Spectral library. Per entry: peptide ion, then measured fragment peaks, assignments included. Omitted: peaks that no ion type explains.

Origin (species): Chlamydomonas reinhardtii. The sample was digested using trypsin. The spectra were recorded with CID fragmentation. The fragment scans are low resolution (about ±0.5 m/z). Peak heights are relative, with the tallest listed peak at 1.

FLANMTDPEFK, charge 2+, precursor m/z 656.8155
m=233.23 h=0.192 (a2+); m=261.22 h=0.206 (b2+); m=294.28 h=0.106 (y2+); m=332.28 h=0.102 (b3+); m=429.24 h=0.089 (b4-NH3+)
m=446.33 h=0.084 (b4+); m=520.41 h=0.701 (y4+); m=521.36 h=0.157 (y4+ iso1); m=560.31 h=0.193 (b5-NH3+); m=577.36 h=0.221 (b5+)
m=583.42 h=0.151 (y10++); m=635.34 h=0.351 (y5+); m=636.31 h=0.089 (y5+ iso1); m=647.63 h=0.351 (precursor-H2O++); m=736.40 h=0.808 (y6+)
m=737.36 h=0.254 (y6+ iso1); m=775.32 h=0.084 (b7-H2O+); m=776.35 h=0.132 (b7-NH3+); m=793.35 h=0.425 (b7+); m=794.34 h=0.153 (b7+ iso1)
m=867.39 h=0.326 (y7+); m=868.33 h=0.125 (y7+ iso1); m=981.46 h=0.427 (y8+); m=982.45 h=0.162 (y8+ iso1); m=1019.46 h=0.100 (b9+)
m=1035.54 h=0.095 (y9-NH3+); m=1052.53 h=1.000 (y9+); m=1053.46 h=0.417 (y9+ iso1); m=1166.57 h=0.097 (b10+)
P(correct): 99%

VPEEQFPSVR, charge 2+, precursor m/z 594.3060
m=326.29 h=0.034 (b3+); m=455.32 h=0.043 (b4+); m=458.37 h=0.280 (y4+); m=459.36 h=0.069 (y4+ iso1); m=545.01 h=1.000 (y9++)
m=583.28 h=0.054 (b5+); m=605.38 h=0.119 (y5+); m=606.43 h=0.033 (y5+ iso1); m=715.38 h=0.135 (y6-H2O+); m=730.35 h=0.074 (b6+)
m=733.41 h=0.102 (y6+); m=734.42 h=0.037 (y6+ iso1); m=862.43 h=0.131 (y7+); m=863.45 h=0.047 (y7+ iso1); m=991.47 h=0.133 (y8+)
m=992.46 h=0.054 (y8+ iso1)
P(correct): 99%

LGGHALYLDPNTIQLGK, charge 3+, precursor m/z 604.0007
m=436.17 h=1.000 (b5+ or y8++); m=471.16 h=0.550 (b9++); m=547.56 h=0.075 (y15+++); m=558.49 h=0.158 (y5+); m=576.39 h=0.142 (b11++)
m=626.99 h=0.130 (b12++); m=659.52 h=0.081 (y6+); m=712.47 h=0.104 (b7+); m=747.48 h=0.086 (b14++); m=804.07 h=0.148 (b15++)
m=825.51 h=0.123 (b8+); m=853.46 h=0.068 (y8-NH3+); m=870.53 h=0.251 (y8+); m=871.58 h=0.121 (y8+ iso1); m=940.49 h=0.554 (b9+)
m=941.46 h=0.260 (b9+ iso1); m=985.51 h=0.075 (y9+)
P(correct): 99%